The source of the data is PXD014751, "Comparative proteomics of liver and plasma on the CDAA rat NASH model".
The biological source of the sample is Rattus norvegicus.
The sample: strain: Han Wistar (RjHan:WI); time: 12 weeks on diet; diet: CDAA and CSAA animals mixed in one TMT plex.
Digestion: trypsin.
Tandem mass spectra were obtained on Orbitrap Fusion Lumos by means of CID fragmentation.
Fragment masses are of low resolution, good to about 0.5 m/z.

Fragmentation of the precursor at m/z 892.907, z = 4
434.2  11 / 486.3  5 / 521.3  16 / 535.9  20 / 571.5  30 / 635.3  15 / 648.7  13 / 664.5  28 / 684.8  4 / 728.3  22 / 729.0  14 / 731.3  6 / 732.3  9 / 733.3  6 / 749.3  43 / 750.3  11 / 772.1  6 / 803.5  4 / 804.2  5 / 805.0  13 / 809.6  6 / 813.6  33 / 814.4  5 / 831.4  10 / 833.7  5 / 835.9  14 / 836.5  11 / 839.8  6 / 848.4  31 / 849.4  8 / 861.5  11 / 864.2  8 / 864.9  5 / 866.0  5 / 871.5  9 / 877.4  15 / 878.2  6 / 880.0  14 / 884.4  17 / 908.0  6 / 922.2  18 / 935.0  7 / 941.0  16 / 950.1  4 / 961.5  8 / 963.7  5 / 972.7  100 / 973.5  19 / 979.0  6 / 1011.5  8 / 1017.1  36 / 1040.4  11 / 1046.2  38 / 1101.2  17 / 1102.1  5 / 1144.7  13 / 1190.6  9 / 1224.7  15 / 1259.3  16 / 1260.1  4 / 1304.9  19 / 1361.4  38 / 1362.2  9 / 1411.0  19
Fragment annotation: {"434.2": "y4+", "486.3": "b7++", "521.3": "y5+", "535.9": "b8++", "571.5": "b9++", "635.3": "y6+", "664.5": "b10++", "684.8": "y12++", "728.3": "b11++ or a5+", "731.3": "y7-H2O+", "732.3": "y7-NH3+", "749.3": "y7+", "750.3": "y7+ iso1", "772.1": "b12++", "813.6": "y14++", "831.4": "y8-NH3+", "835.9": "b13++", "848.4": "y8+", "849.4": "y8+ iso1", "922.2": "b15++", "950.1": "y17++", "961.5": "y9+", "963.7": "b16-H2O++", "972.7": "b16++", "1101.2": "b18++", "1144.7": "b19++", "1224.7": "b20++", "1304.9": "b21++", "1361.4": "b22++", "1411.0": "b23++"}
Peptide matches: {"[TMT6plex]-RGVDVSQVAWQSQGDTPC[Carbamidomethyl]SC[Carbamidomethyl]C[Carbamidomethyl]IVNNSN[Deamidated]GSR": 0.90}
Formula: C140[13C]4H231N46[15N]O53S3 | Cleavages seen: 17 of 29 | Organism: Rattus norvegicus | Observed mass: 3567.599 Da | Residues the ladder does not order: R1-Q7, Q11-S12, G14-D15, P17-C18, N27-R30